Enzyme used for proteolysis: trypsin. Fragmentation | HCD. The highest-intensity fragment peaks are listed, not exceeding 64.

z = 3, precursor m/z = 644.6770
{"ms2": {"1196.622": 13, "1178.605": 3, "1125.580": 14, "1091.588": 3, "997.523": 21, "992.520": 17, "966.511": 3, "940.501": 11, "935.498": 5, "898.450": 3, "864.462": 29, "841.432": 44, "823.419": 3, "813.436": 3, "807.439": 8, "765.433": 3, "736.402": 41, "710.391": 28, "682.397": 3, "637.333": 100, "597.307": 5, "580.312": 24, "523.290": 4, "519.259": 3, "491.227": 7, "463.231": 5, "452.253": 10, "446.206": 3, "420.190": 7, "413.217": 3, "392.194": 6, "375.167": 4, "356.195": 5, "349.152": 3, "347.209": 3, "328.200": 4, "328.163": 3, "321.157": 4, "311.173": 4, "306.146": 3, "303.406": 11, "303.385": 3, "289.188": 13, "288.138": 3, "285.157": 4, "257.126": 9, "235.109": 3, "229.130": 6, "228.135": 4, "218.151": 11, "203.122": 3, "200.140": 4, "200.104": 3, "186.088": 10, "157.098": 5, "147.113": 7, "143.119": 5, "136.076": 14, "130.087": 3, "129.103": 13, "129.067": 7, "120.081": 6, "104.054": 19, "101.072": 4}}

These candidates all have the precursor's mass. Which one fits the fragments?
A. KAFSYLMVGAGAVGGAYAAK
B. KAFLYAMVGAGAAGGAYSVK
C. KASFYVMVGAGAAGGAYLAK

Option A.

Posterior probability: 0.99
Ions assigned: 101.07 int(GA-CO), 104.05 immonium M, 120.08 immonium F, 129.07 int(GA), 129.10 y1-H2O, 130.09 y1-NH3, 136.08 immonium Y, 147.11 y1, 157.10 int(VG), 186.09 int(GAG), 200.10 int(AGA), 200.14 b2, 218.15 y2, 228.14 int(VGA), 235.11 int(FS), 257.13 int(GAGA), 285.16 int(VGAG), 288.14 int(MVG), 289.19 y3, 306.15 int(AFS), 347.21 b3, 349.15 int(GGAY), 452.25 y4, 523.29 y5, 580.31 y6, 597.31 b5, 637.33 y7, 682.40 a6, 710.39 b6, 736.40 y8, 807.44 y9, 813.44 a7, 823.42 b7-H2O, 841.43 b7, 864.46 y10, 935.50 y11, 940.50 b8, 966.51 prec^2, 992.52 y12, 997.52 b9, 1091.59 y13, 1125.58 b11, 1178.61 b12-H2O, 1196.62 b12